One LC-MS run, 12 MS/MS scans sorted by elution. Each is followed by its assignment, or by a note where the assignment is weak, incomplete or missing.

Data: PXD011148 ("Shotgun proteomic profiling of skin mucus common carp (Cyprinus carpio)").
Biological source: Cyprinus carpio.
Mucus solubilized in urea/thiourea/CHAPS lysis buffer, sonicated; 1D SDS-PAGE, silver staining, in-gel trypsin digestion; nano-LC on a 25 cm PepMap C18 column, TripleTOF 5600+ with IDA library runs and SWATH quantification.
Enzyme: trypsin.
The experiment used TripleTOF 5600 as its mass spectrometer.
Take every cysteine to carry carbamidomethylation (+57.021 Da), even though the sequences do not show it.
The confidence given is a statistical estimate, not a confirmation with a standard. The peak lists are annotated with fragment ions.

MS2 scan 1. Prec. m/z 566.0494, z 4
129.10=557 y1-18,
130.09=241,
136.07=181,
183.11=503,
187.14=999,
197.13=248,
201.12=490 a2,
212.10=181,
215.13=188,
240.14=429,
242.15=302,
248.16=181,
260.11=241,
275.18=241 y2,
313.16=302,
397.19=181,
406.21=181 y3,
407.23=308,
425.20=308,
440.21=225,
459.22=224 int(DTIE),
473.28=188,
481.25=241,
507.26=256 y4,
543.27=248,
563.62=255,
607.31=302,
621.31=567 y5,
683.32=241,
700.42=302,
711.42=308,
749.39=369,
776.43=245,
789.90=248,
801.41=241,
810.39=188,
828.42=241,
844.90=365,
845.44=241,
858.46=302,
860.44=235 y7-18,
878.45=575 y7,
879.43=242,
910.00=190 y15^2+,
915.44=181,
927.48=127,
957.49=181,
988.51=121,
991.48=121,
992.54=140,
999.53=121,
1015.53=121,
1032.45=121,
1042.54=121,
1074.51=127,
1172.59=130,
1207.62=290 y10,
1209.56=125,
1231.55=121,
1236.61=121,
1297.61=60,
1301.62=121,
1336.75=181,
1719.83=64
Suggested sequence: EVLTLQNQKDTIEKNTMQK
Match confidence: 0.90
Modified residues: none
Formula: C95H165N27O34S
Calculated mass: 2260.1733 Da
Cleavages seen: 7 of 18
Measured neutral mass: 2260.168 Da

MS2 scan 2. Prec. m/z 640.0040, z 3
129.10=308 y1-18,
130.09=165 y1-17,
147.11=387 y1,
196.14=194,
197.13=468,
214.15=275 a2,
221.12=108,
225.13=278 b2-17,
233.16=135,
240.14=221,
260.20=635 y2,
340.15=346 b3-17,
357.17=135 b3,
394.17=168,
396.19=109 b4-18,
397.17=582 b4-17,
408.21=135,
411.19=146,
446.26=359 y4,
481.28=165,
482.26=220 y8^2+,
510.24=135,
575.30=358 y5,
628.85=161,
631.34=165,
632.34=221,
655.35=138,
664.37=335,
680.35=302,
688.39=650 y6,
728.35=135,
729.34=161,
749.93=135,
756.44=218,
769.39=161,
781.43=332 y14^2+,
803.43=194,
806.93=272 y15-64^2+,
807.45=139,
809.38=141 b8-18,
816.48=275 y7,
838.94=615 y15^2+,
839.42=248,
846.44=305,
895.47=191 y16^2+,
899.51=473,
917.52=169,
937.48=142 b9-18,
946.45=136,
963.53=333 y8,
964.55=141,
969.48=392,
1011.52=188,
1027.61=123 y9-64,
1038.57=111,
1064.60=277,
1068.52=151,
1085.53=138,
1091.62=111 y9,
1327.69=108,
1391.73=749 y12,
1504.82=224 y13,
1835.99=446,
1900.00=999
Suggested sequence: QLDGLGNEKM[Oxidation]KLEGELK
Match confidence: 0.99
Modified residues: oxidation on M10
Formula: C81H140N22O29S
Calculated mass: 1916.9877 Da
Cleavages seen: 13 of 16
Measured neutral mass: 1916.990 Da

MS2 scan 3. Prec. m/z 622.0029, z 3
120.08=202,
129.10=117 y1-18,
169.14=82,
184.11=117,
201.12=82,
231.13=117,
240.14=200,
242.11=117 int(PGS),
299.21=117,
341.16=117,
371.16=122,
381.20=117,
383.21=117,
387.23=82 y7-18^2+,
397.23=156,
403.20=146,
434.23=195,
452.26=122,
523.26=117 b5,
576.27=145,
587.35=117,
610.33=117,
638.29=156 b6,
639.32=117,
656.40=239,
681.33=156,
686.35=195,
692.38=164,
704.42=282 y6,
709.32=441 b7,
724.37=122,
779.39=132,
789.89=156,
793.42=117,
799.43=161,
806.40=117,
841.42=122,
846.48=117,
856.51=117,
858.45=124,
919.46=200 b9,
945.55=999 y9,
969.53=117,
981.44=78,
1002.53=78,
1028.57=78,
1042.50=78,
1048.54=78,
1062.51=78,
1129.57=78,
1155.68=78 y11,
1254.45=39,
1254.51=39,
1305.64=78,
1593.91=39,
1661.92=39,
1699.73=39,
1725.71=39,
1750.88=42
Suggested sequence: GHVTQDAPIPGSPLYAIK
Match confidence: 0.90
Modified residues: none
Formula: C85H134N22O25
Calculated mass: 1862.9890 Da
Cleavages seen: 5 of 17
Measured neutral mass: 1862.987 Da

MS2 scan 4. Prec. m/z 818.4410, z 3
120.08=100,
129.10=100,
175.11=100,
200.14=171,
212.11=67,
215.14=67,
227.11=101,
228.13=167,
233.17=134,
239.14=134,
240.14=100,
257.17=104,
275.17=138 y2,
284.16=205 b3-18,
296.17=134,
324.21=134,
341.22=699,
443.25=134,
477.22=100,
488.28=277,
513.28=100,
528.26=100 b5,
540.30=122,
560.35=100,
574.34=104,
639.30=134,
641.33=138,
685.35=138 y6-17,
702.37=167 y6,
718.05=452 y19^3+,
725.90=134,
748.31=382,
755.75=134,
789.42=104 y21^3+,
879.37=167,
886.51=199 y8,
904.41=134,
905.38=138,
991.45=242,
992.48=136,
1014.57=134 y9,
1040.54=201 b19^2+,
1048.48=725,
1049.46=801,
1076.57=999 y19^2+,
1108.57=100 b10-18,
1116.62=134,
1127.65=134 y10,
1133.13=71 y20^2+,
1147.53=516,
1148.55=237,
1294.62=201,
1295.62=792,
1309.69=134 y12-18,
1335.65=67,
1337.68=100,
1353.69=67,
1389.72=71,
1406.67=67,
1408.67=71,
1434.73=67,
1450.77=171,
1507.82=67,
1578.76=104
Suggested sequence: STLPEANKEREAIQAIQAEVQK
Match confidence: 0.90
Modified residues: none
Formula: C104H177N31O37
Calculated mass: 2452.2922 Da
Cleavages seen: 10 of 21
Measured neutral mass: 2452.301 Da

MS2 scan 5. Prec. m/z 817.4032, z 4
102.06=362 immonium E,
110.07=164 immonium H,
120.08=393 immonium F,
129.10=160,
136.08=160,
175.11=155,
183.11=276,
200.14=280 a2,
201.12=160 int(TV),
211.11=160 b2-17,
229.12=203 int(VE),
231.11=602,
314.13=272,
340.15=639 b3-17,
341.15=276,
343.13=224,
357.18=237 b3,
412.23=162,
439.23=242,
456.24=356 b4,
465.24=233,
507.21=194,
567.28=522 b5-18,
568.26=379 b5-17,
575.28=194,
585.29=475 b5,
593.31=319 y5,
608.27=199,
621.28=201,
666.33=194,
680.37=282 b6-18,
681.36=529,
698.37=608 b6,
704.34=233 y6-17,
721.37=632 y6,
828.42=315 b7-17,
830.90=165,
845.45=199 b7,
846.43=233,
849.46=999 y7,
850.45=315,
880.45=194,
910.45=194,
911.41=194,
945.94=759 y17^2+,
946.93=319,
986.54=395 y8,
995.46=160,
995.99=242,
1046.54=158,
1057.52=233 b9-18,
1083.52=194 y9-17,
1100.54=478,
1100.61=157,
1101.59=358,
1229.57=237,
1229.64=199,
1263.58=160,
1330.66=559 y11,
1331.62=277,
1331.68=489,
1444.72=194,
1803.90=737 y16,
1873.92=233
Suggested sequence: QVEVELFTETTVSGSSEITENHKQSMSLR
Match confidence: 0.90
Modified residues: none
Formula: C137H224N38O52S
Calculated mass: 3265.5773 Da
Cleavages seen: 12 of 28
Measured neutral mass: 3265.584 Da

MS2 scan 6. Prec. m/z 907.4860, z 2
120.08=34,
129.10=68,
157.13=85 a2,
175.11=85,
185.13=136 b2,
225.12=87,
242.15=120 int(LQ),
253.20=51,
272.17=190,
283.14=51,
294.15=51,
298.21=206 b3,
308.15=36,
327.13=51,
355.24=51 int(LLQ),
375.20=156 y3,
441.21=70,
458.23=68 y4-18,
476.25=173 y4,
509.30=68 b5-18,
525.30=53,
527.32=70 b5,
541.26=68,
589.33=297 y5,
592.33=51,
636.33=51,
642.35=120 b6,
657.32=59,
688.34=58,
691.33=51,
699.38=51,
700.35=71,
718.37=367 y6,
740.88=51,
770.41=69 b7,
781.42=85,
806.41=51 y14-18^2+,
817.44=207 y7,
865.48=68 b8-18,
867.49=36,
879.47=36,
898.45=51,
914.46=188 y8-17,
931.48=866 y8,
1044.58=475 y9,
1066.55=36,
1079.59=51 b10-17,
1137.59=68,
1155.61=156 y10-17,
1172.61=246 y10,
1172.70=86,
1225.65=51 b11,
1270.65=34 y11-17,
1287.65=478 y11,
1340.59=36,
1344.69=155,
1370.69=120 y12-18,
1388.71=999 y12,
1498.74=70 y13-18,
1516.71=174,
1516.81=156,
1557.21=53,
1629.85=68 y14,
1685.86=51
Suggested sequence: ALLQTDQINVELTAER
Match confidence: 0.99
Modified residues: none
Formula: C77H132N22O28
Calculated mass: 1812.9581 Da
Cleavages seen: 12 of 15
Measured neutral mass: 1812.957 Da

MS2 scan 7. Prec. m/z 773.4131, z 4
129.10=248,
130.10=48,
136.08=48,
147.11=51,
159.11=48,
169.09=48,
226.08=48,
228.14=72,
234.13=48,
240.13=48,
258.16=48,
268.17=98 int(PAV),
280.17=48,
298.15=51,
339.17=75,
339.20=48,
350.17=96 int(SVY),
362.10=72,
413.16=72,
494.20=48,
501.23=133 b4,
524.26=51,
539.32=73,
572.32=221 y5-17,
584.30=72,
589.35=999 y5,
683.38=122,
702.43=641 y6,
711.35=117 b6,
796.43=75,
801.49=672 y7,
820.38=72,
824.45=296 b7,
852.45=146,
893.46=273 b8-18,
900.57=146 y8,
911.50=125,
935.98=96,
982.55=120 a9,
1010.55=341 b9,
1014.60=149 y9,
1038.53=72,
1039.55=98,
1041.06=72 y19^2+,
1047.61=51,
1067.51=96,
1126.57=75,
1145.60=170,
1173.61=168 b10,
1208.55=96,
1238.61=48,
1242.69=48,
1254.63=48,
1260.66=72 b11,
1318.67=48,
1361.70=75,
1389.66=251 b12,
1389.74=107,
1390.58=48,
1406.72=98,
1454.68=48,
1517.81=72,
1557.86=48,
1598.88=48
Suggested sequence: [Acetyl]-ACARPLISVYSEKGETSGKNVVLPAVFR
Match confidence: 0.90
Modified residues: acetylation on the N-terminus
Formula: C137H224N38O41S
Calculated mass: 3089.6332 Da
Cleavages seen: 12 of 27
Measured neutral mass: 3089.623 Da

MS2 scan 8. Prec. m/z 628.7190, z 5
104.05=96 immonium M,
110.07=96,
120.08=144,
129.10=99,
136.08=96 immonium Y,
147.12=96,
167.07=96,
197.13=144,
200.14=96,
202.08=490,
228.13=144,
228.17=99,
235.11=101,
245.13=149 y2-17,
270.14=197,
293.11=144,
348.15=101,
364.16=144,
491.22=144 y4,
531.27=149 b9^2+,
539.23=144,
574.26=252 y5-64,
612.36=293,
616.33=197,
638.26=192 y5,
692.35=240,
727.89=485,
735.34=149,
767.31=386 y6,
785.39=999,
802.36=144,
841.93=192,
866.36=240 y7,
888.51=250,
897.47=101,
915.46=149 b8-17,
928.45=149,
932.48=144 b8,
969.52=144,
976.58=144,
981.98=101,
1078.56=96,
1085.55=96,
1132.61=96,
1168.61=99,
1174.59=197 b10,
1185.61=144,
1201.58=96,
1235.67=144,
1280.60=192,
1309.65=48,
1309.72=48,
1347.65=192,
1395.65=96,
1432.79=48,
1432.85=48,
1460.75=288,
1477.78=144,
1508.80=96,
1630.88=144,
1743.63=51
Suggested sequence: AVYEAELRELQSQIKDTSVIVEM[Oxidation]DNSR
Match confidence: 0.90
Modified residues: oxidation on M23
Formula: C132H219N37O49S
Calculated mass: 3138.5503 Da
Cleavages seen: 7 of 26
Measured neutral mass: 3138.559 Da

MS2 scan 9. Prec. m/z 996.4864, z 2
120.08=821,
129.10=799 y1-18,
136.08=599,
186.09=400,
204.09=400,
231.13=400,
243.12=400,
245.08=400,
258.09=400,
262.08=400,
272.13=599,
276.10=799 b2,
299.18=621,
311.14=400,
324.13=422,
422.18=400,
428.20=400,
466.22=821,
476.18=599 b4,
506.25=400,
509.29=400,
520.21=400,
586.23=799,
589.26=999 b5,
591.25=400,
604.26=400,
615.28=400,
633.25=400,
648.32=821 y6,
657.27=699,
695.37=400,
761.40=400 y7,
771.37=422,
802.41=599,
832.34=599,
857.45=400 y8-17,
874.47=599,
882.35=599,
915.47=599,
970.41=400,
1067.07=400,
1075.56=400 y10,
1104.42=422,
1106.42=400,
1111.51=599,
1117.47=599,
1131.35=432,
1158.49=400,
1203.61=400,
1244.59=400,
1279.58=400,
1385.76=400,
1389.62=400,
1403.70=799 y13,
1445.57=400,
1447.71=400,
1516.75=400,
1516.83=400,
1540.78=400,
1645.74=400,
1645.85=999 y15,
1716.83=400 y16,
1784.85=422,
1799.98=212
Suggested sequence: M[Oxidation]QAELDNVNSLLSEVEGK
Match confidence: 0.90
Modified residues: oxidation on M1
Formula: C82H138N22O33S
Calculated mass: 1990.9517 Da
Cleavages seen: 7 of 17
Measured neutral mass: 1990.958 Da

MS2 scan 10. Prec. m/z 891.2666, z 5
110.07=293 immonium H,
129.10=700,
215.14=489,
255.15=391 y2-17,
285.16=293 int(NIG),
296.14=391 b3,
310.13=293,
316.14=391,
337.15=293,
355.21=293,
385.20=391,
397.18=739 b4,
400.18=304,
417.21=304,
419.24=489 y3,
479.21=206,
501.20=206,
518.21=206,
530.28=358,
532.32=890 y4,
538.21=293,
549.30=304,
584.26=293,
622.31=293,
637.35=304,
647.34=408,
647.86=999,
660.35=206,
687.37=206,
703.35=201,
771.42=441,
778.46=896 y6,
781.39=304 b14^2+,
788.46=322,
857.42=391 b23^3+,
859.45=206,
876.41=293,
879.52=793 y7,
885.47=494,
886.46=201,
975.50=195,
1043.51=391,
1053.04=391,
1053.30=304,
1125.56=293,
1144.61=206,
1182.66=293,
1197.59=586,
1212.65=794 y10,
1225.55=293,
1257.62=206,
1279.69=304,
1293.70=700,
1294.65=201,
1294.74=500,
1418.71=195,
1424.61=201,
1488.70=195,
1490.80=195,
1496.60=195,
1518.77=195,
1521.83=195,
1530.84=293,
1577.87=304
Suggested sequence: ASHTAPQVLFSHREPPLELKDTDATVGDNIGYITFVLFPR
Match confidence: 0.60
Measured neutral mass: 4451.297 Da

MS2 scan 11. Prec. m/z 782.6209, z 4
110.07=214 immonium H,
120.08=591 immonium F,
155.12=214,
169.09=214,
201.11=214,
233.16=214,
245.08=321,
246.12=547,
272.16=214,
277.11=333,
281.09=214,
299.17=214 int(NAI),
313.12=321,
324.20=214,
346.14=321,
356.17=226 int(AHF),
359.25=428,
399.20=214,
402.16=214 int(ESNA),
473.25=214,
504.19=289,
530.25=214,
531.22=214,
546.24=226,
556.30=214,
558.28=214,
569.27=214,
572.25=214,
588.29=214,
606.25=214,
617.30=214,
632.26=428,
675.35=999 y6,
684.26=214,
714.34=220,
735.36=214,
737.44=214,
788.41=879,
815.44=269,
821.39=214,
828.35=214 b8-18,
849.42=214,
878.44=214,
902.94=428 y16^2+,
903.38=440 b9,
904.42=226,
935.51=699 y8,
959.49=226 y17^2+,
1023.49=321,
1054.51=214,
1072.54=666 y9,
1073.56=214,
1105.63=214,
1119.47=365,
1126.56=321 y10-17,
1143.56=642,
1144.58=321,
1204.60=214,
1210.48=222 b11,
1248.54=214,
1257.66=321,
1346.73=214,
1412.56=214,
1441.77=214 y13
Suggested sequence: VPAYQGDDGFCLFESNAIAHFLSNDALR
Match confidence: 0.90
Modified residues: only the fixed ones
Formula: C139H203N37O44S
Calculated mass: 3126.4505 Da
Cleavages seen: 7 of 27
Organism: Cyprinus carpio
Measured neutral mass: 3126.454 Da

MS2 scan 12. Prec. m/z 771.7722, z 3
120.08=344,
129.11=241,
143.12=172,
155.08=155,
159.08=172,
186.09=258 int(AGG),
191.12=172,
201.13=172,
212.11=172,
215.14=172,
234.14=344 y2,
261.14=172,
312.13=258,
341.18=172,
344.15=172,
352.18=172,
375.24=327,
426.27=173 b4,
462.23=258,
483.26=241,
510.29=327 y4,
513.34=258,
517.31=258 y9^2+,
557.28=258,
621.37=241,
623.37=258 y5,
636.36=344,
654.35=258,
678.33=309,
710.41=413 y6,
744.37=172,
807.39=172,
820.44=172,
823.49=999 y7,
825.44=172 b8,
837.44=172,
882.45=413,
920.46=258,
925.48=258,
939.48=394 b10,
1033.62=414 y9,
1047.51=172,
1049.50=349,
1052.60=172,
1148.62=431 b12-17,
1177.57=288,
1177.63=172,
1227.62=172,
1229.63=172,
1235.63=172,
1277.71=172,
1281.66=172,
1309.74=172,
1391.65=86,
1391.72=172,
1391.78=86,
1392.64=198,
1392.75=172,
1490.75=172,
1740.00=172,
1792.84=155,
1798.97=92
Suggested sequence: LLQAQEAAGGILDPILSIYLSK
Match confidence: 0.90
Modified residues: none
Formula: C106H177N25O32
Calculated mass: 2312.2991 Da
Cleavages seen: 9 of 21
Measured neutral mass: 2312.295 Da